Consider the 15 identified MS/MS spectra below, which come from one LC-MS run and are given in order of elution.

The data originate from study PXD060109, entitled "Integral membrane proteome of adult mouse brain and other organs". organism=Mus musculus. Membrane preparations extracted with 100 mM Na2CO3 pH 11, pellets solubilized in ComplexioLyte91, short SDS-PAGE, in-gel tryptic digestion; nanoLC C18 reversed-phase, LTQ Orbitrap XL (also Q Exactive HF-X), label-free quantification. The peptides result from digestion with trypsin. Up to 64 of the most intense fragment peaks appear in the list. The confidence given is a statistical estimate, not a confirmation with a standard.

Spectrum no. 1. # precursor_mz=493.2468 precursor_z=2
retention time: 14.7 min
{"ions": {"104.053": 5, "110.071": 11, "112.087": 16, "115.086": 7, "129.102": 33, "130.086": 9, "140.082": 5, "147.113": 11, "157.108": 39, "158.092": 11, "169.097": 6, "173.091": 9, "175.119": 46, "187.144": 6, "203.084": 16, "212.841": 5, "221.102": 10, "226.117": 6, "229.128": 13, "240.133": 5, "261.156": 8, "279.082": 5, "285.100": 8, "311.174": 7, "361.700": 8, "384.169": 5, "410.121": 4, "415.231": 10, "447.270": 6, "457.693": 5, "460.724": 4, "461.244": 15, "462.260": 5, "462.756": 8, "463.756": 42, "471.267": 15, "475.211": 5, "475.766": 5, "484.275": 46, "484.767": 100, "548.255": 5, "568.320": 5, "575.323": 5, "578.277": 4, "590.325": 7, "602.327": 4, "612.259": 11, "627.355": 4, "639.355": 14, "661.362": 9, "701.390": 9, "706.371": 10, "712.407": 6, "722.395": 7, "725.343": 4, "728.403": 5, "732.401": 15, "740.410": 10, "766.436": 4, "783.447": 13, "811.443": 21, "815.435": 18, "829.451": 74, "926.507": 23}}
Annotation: immonium M 104.053, immonium H 110.071, y1-H2O+ 129.102, y1-NH3+ 130.086, y1+ 147.113, b2-CH4SO+ 221.102, y2+ 261.156, b2+ 285.100, b3+ 384.169, b5-CH4SO+ 548.255, y5+ 602.327, b5+ 612.259, y6+ 701.390, b6+ 725.343
Shortlist:
1. M[Oxidation]HVNNINK (90%)
Theoretical neutral mass: 984.4811 Da
Bonds covered: 5 of 7
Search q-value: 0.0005
Measured neutral mass: 984.479 Da
Residues the ladder does not order: M1-H2

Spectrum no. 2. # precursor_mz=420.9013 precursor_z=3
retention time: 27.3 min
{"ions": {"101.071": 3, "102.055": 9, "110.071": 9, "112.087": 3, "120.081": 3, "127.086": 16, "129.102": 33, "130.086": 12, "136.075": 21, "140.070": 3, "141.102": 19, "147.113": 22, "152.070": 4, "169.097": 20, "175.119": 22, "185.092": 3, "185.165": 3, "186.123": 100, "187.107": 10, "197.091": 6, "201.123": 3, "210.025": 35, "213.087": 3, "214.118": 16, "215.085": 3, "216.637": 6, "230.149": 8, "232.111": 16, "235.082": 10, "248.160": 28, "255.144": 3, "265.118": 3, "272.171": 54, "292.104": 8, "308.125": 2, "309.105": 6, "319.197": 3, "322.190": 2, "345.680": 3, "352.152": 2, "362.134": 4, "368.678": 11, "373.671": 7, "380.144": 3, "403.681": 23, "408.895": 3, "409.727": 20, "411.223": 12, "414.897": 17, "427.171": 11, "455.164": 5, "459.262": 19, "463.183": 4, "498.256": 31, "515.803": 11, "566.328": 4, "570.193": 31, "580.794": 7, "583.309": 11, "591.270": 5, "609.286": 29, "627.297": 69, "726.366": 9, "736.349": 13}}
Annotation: a1+ 102.055, immonium R-NH3 112.087, y1+ 175.119, b2-H2O+ 213.087, y3++ 216.637, y5++ 345.680, y6++ 409.727, precursor-H2O+++ 414.897, y7++ 459.262, y8++ 515.803, y9++ 566.328
Shortlist:
1. ETLVKEETRR (90%)
Theoretical neutral mass: 1259.6834 Da
Bonds covered: 7 of 9
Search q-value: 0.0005
Measured neutral mass: 1259.682 Da
Residues the ladder does not order: T8-R9
Probably mixed in: NVESYTK [z=2] - y1+ 147.113, b2+ 214.118, y2+ 248.160, y3+ 411.223, y4+ 498.256, y5+ 627.297, y6+ 726.366

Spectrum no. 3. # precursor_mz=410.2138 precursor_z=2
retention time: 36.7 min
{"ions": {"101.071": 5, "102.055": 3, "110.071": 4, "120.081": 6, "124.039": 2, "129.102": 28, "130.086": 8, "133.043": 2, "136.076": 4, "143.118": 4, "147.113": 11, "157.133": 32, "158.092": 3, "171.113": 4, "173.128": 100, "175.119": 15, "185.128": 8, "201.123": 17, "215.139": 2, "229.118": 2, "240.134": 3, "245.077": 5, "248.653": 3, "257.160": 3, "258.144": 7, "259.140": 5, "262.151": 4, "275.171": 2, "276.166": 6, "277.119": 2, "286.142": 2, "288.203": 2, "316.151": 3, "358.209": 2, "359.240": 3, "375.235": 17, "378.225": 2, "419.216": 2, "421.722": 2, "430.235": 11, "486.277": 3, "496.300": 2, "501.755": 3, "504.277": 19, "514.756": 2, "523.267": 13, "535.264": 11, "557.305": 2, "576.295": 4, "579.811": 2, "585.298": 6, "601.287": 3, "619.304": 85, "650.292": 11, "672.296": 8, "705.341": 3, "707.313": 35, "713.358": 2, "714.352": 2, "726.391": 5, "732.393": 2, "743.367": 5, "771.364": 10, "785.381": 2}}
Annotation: immonium E 102.055, y1-NH3+ 158.092, a2+ 173.128, y1+ 175.119, b2+ 201.123, internal LD 229.118, internal DE 245.077, y2-NH3+ 259.140, y2+ 276.166, b3+ 316.151, y3-NH3+ 358.209, y3+ 375.235, y4+ 504.277, y5-H2O+ 601.287, y5+ 619.304, y6+ 732.393
Shortlist:
1. SLDEVTR (99%)
Theoretical neutral mass: 818.4134 Da
Bonds covered: 6 of 6
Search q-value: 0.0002
Measured neutral mass: 818.413 Da
Residues the ladder does not order: none
Probably mixed in: LGDC[Carbamidomethyl]ISR [z=2] - b2+ 171.113, y2+ 262.151, b3+ 286.142, y4+ 535.264, y5+ 650.292, y6+ 707.313

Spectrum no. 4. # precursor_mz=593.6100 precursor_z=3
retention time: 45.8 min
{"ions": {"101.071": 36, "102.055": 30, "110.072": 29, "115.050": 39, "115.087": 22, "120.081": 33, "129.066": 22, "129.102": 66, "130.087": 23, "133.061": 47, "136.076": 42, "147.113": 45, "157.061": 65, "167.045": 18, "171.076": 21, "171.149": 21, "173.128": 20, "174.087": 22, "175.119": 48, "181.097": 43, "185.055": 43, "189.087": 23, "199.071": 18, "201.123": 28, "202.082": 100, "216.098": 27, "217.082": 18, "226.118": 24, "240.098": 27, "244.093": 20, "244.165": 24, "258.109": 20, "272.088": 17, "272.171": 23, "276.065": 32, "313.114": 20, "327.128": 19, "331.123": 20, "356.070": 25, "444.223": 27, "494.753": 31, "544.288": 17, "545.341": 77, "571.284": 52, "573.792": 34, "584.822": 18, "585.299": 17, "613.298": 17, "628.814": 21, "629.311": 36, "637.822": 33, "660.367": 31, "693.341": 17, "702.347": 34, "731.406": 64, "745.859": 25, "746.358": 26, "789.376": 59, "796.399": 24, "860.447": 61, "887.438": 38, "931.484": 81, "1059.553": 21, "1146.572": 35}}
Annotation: immonium Q 101.071, immonium E 102.055, y1-H2O+ 129.102, y1-NH3+ 130.087, y1+ 147.113, a2+ 174.087, b2-NH3+ 185.055, internal SE-CO 189.087, internal SE-H2O 199.071, b2+ 202.082, internal QS 216.098, internal SE 217.082, internal EQ-H2O 240.098, internal EQ 258.109, b3-NH3+ 272.088, y4+ 545.341, y10++ 573.792, y11-H2O++ 628.814, y11-NH3++ 629.311, y11++ 637.822, y5+ 660.367, y12-H2O++ 693.341, y12++ 702.347, y6+ 731.406, y13++ 745.859, y13++ M+1 746.358, y14++ 789.376, y7+ 860.447, y8+ 931.484, y9+ 1059.553, y10+ 1146.572
Shortlist:
1. SNSSEQSQAEADLREK (99%)
Theoretical neutral mass: 1777.8078 Da
Bonds covered: 12 of 15
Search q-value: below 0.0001
Measured neutral mass: 1777.808 Da
Residues the ladder does not order: S1-N2, L13-E15

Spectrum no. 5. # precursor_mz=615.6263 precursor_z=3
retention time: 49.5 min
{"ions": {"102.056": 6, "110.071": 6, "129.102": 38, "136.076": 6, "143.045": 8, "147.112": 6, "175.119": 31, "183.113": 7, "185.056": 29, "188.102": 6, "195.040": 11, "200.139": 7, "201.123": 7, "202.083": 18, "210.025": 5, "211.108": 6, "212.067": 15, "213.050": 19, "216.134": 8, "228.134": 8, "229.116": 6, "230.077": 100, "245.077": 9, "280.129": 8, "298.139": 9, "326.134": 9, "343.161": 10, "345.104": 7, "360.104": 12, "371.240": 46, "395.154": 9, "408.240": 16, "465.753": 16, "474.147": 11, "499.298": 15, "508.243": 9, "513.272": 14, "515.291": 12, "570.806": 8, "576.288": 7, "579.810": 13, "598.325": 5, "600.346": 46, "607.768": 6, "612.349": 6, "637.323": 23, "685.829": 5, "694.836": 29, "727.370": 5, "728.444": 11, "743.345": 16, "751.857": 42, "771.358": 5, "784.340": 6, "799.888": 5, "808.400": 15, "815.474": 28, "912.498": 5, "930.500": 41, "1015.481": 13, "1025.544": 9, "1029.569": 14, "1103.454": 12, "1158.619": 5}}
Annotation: immonium E 102.056, y1+ 175.119, internal NL-CO 200.139, internal EV-CO 201.123, a2+ 202.083, internal EV-H2O 211.108, b2-H2O+ 212.067, b2-NH3+ 213.050, internal SK 216.134, internal NL 228.134, internal EV 229.116, b2+ 230.077, internal DE 245.077, b3-NH3+ 326.134, b3+ 343.161, internal NDD 345.104, internal DDE 360.104, y3+ 371.240, y7++ 408.240, y8++ 465.753, internal NDDE 474.147, y4+ 499.298, y9++ 515.291, y10-H2O++ 570.806, y10++ 579.810, y5+ 600.346, y11++ 637.323, y12-H2O++ 685.829, y12++ 694.836, y6+ 728.444, y13-NH3++ 743.345, y13++ 751.857, y14-NH3++ 799.888, y14++ 808.400, y7+ 815.474, y8-H2O+ 912.498, y8+ 930.500, y9+ 1029.569, y10+ 1158.619
Shortlist:
1. DNLNDDEVDSKTQPVR (99%)
Theoretical neutral mass: 1843.8548 Da
Bonds covered: 13 of 15
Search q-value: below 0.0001
Measured neutral mass: 1843.857 Da
Residues the ladder does not order: D1-N2, P14-V15

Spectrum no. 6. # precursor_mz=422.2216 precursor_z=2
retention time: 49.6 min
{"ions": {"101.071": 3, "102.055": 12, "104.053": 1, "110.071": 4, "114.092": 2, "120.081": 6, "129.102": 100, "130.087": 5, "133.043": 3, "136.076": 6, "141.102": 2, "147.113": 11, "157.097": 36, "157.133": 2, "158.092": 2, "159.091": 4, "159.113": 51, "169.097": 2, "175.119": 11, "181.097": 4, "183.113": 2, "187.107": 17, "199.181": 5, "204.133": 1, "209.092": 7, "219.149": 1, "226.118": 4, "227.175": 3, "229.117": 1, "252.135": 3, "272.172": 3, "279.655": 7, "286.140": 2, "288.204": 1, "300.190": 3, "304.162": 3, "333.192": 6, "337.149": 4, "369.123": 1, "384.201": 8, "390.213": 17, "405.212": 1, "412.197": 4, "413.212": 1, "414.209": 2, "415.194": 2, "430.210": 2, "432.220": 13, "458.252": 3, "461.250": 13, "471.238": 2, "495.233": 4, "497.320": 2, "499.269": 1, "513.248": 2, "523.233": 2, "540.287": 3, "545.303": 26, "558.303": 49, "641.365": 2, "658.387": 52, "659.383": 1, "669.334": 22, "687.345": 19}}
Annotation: immonium E 102.055, a2+ 129.102, y1-NH3+ 130.087, internal PA-CO 141.102, y1+ 147.113, b2+ 157.097, immonium W 159.091, internal PA 169.097, internal PAG 226.118, internal VE 229.117, y5++ 279.655, b3+ 286.140, y2+ 333.192, y3+ 390.213, internal PAGW 412.197, precursor-H2O++ 413.212, y4+ 461.250, y5+ 558.303, y6-H2O+ 669.334, y6+ 687.345
Shortlist:
1. GVEPAGWK (99%)
Theoretical neutral mass: 842.4287 Da
Bonds covered: 6 of 7
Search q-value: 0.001
Measured neutral mass: 842.429 Da
Residues the ladder does not order: G1-V2

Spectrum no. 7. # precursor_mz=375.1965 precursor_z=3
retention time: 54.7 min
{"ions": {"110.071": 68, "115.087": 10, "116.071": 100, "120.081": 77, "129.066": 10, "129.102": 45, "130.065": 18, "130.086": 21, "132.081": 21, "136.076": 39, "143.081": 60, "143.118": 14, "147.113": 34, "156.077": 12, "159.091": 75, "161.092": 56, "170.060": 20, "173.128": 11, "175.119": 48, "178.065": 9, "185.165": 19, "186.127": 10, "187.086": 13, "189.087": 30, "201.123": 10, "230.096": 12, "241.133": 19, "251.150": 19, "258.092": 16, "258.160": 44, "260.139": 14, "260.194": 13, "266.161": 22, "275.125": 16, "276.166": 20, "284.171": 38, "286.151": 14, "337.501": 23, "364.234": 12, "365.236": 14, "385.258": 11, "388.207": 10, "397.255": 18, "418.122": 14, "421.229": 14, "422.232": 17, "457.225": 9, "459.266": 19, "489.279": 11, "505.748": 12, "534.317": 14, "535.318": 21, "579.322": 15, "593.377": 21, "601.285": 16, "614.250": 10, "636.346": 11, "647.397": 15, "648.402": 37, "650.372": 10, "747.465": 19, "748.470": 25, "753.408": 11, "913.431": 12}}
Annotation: immonium H 110.071, y1-H2O+ 129.102, y1-NH3+ 130.086, y1+ 147.113, y2+ 260.194, y8+++ 337.501, y3+ 397.255, y7++ 457.225, y8++ 505.748, y5+ 593.377, y6+ 753.408, y7+ 913.431
Shortlist:
1. IPC[Carbamidomethyl]C[Carbamidomethyl]PVHLK (90%)
Theoretical neutral mass: 1122.5678 Da
Bonds covered: 7 of 8
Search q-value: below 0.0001
Measured neutral mass: 1122.568 Da
Residues the ladder does not order: P5-V6

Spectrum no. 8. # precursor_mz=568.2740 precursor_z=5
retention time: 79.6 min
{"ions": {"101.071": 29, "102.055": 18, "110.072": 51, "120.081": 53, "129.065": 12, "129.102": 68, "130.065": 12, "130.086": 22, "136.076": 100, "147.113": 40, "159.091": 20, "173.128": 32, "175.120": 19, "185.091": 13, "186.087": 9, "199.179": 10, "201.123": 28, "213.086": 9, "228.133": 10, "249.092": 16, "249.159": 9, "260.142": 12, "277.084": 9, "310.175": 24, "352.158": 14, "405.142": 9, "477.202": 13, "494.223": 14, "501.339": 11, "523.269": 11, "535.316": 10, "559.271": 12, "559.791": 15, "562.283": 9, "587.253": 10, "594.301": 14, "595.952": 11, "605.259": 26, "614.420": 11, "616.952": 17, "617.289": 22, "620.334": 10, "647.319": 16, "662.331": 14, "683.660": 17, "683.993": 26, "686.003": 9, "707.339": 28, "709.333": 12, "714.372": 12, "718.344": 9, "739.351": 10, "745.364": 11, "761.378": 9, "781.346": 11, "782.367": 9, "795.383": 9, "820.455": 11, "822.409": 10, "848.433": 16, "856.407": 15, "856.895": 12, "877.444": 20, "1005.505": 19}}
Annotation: immonium Q 101.071, immonium E 102.055, immonium H 110.072, y1-H2O+ 129.102, y1-NH3+ 130.086, immonium Y 136.076, y1+ 147.113, a2+ 173.128, b2+ 201.123, internal VQ 228.133, internal TM[Oxidation] 249.092, internal M[Oxidation]E 277.084, y2+ 310.175, internal M[Oxidation]EQ 405.142, b4+ 477.202, b5-H2O+ 587.253, b5+ 605.259, y14+++ 616.952, y14+++ M+1 617.289, y16+++ 683.660, y16+++ M+1 683.993, y17+++ 707.339, b6+ 718.344, y13++ 856.407, y6+ 877.444, y7+ 1005.505
Shortlist:
1. VTM[Oxidation]EQLATVHHEM[Oxidation]GHVQYYLQYK (99%)
Theoretical neutral mass: 2836.3313 Da
Bonds covered: 11 of 22
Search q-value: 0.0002
Measured neutral mass: 2836.334 Da
Residues the ladder does not order: V1-T2, M3-E4, T8-V9, H11-V16, Y18-Q21

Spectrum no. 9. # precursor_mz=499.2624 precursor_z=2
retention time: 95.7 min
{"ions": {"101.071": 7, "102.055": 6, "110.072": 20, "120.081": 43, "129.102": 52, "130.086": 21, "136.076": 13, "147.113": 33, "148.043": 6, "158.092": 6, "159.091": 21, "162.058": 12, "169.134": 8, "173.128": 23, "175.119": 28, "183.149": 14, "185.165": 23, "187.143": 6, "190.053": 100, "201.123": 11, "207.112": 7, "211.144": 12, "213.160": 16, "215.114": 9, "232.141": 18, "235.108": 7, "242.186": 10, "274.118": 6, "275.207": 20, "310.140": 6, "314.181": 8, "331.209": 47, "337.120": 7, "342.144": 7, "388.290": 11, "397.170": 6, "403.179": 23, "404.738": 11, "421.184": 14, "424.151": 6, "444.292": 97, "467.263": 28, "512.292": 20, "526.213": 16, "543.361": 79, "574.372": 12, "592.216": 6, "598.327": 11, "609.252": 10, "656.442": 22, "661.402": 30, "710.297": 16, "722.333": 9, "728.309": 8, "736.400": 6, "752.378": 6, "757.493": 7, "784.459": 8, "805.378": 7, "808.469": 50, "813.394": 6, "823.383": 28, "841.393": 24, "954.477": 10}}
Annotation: immonium F 120.081, y1-H2O+ 129.102, y1-NH3+ 130.086, y1+ 147.113, immonium W 159.091, a1+ 162.058, b1+ 190.053, y2+ 275.207, y5++ 331.209, b2+ 337.120, y3+ 388.290, y6++ 404.738, internal FSW 421.184, b3+ 424.151, precursor-CH4SO++ 467.263, y4+ 574.372, b4-H2O+ 592.216, y5+ 661.402, y6+ 808.469
Shortlist:
1. [Acetyl]-M[Oxidation]FSWLKK (99%)
Theoretical neutral mass: 996.5103 Da
Bonds covered: 6 of 6
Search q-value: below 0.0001
Measured neutral mass: 996.510 Da
Residues the ladder does not order: none
Probably mixed in: IPPDSETTLVLVGR [z=3] - y1+ 175.119, b2+ 211.144, y2+ 232.141, y4+ 444.292, y5+ 543.361, y6+ 656.442, y7+ 757.493, b8+ 841.393, b9+ 954.477

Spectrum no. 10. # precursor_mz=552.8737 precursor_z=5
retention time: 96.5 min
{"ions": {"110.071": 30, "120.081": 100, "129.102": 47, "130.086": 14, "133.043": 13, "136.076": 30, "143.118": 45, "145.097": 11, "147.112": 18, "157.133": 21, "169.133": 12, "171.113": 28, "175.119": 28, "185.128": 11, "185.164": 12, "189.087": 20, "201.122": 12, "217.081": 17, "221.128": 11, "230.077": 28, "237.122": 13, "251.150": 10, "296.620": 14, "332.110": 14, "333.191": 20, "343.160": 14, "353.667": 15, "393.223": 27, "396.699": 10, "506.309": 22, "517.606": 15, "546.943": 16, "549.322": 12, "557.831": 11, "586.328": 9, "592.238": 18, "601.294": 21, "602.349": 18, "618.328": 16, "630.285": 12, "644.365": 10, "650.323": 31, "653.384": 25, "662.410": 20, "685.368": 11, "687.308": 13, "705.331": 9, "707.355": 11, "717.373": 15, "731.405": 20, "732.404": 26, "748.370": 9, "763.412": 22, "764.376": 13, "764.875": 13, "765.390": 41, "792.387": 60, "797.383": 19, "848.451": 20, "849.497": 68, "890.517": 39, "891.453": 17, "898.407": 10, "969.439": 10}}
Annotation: immonium H 110.071, immonium F 120.081, immonium C(cam) 133.043, immonium Y 136.076, a2+ 143.118, b2+ 171.113, y1+ 175.119, y3+ 393.223, y4+ 506.309, y9-NH3++ 549.322, y9++ 557.831, y5+ 653.384, y12-CH4SO++ 685.368, b6+ 687.308, y12++ 717.373, y13-CH4SO++ 765.390, y13++ 797.383, y7+ 849.497
Shortlist:
1. VATYDHIGPNVC[Carbamidomethyl]M[Oxidation]GDHKPVFLAFR (90%)
Theoretical neutral mass: 2759.3312 Da
Bonds covered: 10 of 23
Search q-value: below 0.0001
Measured neutral mass: 2759.332 Da
Residues the ladder does not order: V1-A2, T3-H6, I7-V11, M13-D15, H16-K17, P18-V19, A22-F23

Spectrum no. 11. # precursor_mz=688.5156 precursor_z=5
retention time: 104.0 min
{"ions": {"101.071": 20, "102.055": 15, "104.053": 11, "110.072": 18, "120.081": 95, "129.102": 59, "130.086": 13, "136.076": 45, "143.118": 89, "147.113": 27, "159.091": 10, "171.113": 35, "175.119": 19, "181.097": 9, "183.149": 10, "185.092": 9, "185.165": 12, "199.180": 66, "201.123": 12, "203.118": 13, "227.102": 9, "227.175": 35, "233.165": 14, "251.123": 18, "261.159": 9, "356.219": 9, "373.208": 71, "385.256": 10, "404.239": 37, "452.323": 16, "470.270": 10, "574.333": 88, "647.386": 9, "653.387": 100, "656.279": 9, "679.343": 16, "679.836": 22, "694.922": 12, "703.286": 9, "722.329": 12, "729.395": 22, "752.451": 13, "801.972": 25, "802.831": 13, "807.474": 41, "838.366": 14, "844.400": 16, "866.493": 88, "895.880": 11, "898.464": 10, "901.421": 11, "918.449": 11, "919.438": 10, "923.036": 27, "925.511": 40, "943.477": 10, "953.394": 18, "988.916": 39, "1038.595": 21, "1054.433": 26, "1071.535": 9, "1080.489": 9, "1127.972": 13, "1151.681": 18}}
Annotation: immonium Q 101.071, immonium E 102.055, immonium M 104.053, immonium H 110.072, immonium F 120.081, y1-H2O+ 129.102, y1-NH3+ 130.086, immonium Y 136.076, a2+ 143.118, y1+ 147.113, b2+ 171.113, y3+ 373.208, y19+++ 703.286, y6+ 722.329, y15++ 838.366, b8+ 844.400, y16++ 895.880, b9+ 943.477, y17++ 953.394, y18++ 988.916, y19++ 1054.433, b10+ 1071.535, y10+ 1080.489, y20++ 1127.972
Shortlist:
1. GLETEKADVQLFMADDAYSHHSGVDYADPEK (90%)
Theoretical neutral mass: 3437.5358 Da
Bonds covered: 14 of 30
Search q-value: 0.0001
Measured neutral mass: 3437.542 Da
Residues the ladder does not order: G1-L2, E3-D8, A17-H21, S22-D25, Y26-D28, P29-E30

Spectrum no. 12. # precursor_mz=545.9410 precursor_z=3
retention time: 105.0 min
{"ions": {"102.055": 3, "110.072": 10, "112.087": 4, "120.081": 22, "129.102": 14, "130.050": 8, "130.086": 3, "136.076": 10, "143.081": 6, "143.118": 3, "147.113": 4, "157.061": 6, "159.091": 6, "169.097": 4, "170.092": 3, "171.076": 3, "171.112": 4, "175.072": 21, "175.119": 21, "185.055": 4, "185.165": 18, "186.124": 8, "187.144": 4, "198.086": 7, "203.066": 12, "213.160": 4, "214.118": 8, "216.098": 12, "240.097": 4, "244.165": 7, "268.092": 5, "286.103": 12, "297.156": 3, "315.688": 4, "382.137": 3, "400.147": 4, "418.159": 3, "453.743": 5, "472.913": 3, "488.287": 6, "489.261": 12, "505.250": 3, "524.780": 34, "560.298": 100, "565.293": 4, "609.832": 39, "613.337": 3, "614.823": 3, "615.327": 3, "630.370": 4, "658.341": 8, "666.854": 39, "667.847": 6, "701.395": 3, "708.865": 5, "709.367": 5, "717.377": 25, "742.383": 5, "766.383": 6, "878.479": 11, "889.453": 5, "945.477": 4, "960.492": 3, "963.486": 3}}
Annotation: immonium E 102.055, immonium R-NH3 112.087, immonium F 120.081, internal AA 143.081, internal VA-CO 143.118, internal VA 171.112, a2+ 175.072, y1+ 175.119, b2-H2O+ 185.055, internal NV-CO 186.124, internal TN-H2O 198.086, b2+ 203.066, internal NV 214.118, internal TN 216.098, b3-H2O+ 286.103, y5++ 315.688, b4-H2O+ 400.147, b4+ 418.159, y7++ 453.743, y8++ 489.261, y9++ 524.780, y10++ 560.298, y11++ 609.832, y5-NH3+ 613.337, y5+ 630.370, y12-NH3++ 658.341, y12++ 666.854, y13-NH3++ 708.865, y13-NH3++ M+1 709.367, y13++ 717.377, y6-NH3+ 742.383, y7-NH3+ 889.453, y8-NH3+ 960.492
Shortlist:
1. DSTNVAAAFEEAVRR (99%)
Theoretical neutral mass: 1634.8012 Da
Bonds covered: 9 of 14
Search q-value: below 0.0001
Measured neutral mass: 1634.801 Da
Residues the ladder does not order: D1-S2, F9-E10, E11-R14

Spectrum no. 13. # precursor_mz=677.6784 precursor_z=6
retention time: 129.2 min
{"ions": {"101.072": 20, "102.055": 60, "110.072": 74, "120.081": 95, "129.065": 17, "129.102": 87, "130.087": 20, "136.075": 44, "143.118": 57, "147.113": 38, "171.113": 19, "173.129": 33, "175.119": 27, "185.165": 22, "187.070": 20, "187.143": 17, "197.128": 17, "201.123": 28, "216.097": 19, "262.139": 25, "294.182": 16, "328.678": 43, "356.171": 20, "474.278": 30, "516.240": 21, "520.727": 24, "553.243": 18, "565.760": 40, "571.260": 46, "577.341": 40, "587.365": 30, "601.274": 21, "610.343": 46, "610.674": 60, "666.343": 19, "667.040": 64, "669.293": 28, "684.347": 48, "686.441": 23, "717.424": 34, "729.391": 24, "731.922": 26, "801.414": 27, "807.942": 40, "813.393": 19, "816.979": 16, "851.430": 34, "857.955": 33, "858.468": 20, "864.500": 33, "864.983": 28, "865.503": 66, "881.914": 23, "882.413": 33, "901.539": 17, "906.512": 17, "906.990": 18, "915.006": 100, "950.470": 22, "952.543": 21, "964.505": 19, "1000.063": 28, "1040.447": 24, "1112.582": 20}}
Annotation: immonium E 102.055, immonium H 110.072, immonium F 120.081, y1-H2O+ 129.102, y1-NH3+ 130.087, immonium Y 136.075, internal GI-CO 143.118, y1+ 147.113, internal GI 171.113, internal SL-CO 173.129, internal GE 187.070, internal SL 201.123, internal TN 216.097, y2+ 262.139, b3+ 356.171, b5-H2O+ 553.243, b5+ 571.260, y15+++ 610.343, y15+++ M+1 610.674, y5+ 666.343, y17+++ 667.040, b6+ 684.347, y13++ 807.942, b7+ 813.393, y7+ 851.430, y14++ 864.500, b15++ 881.914, b8-H2O+ 882.413, y15-NH3++ 906.512, y15++ 915.006, y8+ 964.505, y17++ 1000.063, b10+ 1112.582
Shortlist:
1. FAHTNIESLVKEYDDNGEGITIFRPLHLANKFEDK (90%)
Theoretical neutral mass: 4060.0330 Da
Bonds covered: 15 of 34
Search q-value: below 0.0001
Measured neutral mass: 4060.027 Da
Residues the ladder does not order: F1-H3, T4-N5, S8-V10, K11-D15, N16-E18, G19-I20, F23-H27, A29-N30, K31-E33

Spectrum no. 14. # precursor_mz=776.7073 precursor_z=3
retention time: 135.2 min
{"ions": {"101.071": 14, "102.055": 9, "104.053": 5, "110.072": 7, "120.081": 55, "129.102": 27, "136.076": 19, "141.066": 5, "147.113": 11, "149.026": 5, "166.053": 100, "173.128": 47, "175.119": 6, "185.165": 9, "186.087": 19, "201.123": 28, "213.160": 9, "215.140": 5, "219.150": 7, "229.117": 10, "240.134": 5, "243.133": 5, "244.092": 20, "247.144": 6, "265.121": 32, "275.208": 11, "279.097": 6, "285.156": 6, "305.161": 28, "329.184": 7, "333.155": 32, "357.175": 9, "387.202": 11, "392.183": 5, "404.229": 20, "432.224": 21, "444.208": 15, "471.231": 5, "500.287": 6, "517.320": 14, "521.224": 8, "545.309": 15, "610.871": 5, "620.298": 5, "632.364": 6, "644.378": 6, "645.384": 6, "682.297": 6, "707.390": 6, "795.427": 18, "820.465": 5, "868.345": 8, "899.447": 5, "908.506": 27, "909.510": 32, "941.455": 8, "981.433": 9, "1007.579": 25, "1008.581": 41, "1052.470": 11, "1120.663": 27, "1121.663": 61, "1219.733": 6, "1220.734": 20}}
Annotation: immonium Q 101.071, immonium E 102.055, immonium M 104.053, immonium Y 136.076, y1+ 166.053, a2+ 173.128, b2+ 201.123, y2+ 265.121, internal NVA 285.156, b3+ 329.184, internal IQD 357.175, internal YDL 392.183, b4+ 444.208, b8+ 899.447
Shortlist:
1. SIQDIENVALKSENMYDLVM[Oxidation] (90%)
Theoretical neutral mass: 2327.1025 Da
Bonds covered: 6 of 19
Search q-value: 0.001
Measured neutral mass: 2327.100 Da
Residues the ladder does not order: S1-I2, I5-V8, A9-L18

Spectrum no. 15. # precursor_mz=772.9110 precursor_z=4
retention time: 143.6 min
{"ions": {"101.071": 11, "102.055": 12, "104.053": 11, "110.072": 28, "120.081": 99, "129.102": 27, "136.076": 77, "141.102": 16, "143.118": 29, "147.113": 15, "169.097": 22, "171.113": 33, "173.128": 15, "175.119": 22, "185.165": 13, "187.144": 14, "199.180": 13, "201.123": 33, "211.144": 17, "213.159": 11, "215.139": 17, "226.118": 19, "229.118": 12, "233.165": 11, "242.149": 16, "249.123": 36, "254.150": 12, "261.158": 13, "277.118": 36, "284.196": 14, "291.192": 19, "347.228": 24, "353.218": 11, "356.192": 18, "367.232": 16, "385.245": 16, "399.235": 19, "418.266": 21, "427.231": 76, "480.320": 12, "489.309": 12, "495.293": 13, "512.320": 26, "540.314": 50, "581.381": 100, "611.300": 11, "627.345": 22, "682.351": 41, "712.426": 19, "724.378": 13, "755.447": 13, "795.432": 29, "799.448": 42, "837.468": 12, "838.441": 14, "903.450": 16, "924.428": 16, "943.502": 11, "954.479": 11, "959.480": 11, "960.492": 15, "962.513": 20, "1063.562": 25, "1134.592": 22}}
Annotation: immonium Q 101.071, immonium E 102.055, immonium M 104.053, immonium Y 136.076, a2+ 143.118, b2+ 171.113, y1+ 175.119, b3+ 284.196, y5++ 291.192, b4-H2O+ 367.232, b4+ 385.245, b5-H2O+ 480.320, y5+ 581.381, y7+ 799.448, y8+ 962.513, y9+ 1063.562, y10+ 1134.592
Shortlist:
1. AVLTIDETGTEAAAATVLQVATYSMPPIVR (90%)
Theoretical neutral mass: 3087.6162 Da
Bonds covered: 9 of 29
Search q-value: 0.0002
Measured neutral mass: 3087.615 Da
Residues the ladder does not order: A1-V2, I5-V20, S24-M25, P26-V29